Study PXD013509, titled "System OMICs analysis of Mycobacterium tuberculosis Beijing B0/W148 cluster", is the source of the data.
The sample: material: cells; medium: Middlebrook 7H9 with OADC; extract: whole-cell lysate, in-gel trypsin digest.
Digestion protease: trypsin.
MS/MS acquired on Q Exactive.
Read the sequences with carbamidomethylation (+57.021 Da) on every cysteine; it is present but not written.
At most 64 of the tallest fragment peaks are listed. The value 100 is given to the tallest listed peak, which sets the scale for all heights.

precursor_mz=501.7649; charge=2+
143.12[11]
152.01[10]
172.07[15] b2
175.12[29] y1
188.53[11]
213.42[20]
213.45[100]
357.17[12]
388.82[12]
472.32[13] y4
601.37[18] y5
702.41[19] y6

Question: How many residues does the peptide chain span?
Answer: The peptide is 9 residues long.

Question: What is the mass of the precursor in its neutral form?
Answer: In daltons, 1001.515, from (m/z − 1.00728) × 2.

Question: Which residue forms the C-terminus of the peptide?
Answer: Arginine (R).

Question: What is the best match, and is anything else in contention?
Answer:
1. GNETEALLR [confident, 99%]

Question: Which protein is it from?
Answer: Acyl-CoA dehydrogenase (fadE8, A0A655AFW7), residues 363 to 371.

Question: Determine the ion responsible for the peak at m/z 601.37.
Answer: The identity of the m/z 601.37 peak is y5: the last 5 residues (EALLR), charge 1+.